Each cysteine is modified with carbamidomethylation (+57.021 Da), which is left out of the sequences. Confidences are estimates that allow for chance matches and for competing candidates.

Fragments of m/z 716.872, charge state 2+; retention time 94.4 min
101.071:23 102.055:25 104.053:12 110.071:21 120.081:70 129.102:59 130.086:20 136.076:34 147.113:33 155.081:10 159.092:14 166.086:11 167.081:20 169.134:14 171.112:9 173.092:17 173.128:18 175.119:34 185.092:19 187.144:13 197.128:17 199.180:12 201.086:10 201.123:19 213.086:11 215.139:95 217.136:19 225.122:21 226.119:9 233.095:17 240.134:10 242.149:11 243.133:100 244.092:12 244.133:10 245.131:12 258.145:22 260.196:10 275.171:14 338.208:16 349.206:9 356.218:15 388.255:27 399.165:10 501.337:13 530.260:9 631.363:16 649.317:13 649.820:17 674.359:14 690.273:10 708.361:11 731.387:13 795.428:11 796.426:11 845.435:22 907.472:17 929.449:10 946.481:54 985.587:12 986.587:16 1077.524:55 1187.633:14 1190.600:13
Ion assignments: {"101.071": "immonium Q", "102.055": "a(1)+", "104.053": "immonium M", "129.102": "y(1)-H2O+", "130.086": "y(1)-NH3+", "147.113": "y(1)+", "215.139": "a(2)+", "217.136": "IM-CO internal", "225.122": "b(2)-H2O+", "233.095": "MT internal", "242.149": "LQ internal", "243.133": "b(2)+", "245.131": "IM internal", "258.145": "y(2)-NH3+", "275.171": "y(2)+", "338.208": "b(3)-H2O+", "356.218": "b(3)+", "388.255": "y(3)+", "501.337": "y(4)+", "530.260": "y(9)-H2O++", "708.361": "prec-NH3++", "731.387": "y(6)+", "845.435": "y(7)+", "929.449": "y(8)-NH3+", "946.481": "y(8)+", "1077.524": "y(9)+", "1190.600": "y(10)+"}
Likeliest peptide: ELIMTNDDILQK 0.99
Modified residues: none
Chemical formula: C61H105N15O22S
Monoisotopic mass: 1431.7279 Da
Matched intensity: 55%
Backbone bonds with an ion: 9 of 11
Organism: Mus musculus
Order not shown by the fragments: E1-L2

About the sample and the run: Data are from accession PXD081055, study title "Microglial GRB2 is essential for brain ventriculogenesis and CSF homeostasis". Source organism: Mus musculus. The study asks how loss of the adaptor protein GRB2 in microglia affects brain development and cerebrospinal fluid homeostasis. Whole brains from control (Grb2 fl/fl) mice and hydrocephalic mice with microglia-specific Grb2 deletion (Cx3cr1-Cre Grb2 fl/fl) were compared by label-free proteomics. Recorded for this sample: material: whole brain; genotype: wild type (Grb2 fl/fl control). The protein sample was treated with trypsin for digestion. Fragmentation was carried out by HCD, with Q Exactive Plus as the instrument.